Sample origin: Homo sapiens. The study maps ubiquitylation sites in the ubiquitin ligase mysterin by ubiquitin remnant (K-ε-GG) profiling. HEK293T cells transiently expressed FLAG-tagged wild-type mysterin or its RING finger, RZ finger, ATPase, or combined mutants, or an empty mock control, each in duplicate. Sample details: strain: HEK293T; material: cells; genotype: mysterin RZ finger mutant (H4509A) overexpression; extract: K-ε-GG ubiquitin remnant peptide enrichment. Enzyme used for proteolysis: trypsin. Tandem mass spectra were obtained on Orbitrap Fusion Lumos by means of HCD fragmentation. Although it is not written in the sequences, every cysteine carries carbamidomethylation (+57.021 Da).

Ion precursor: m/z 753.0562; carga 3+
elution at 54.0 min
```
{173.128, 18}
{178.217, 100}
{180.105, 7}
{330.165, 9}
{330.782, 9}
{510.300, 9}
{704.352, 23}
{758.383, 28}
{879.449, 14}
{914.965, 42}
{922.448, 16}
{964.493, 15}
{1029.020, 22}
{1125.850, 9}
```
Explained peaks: a2 (173.128), b3 (330.165), y13 2+ (758.383), y14 2+ (879.449), y15 2+ (914.965), y16 2+ (964.493), y17 2+ (1029.020)
ID: SIEVAK[+114.0429]TQALAQARDEEQR
Assignment confidence: fairly confident
Other possibilities: nothing close
Formula: C92H157N31O35
Precursor error: +0.4 ppm
Explained intensity: 46%
Bond coverage: 5 of 18
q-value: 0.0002
From protein: E3 ubiquitin-protein ligase TRIM65 (TRIM65, Q6PJ69)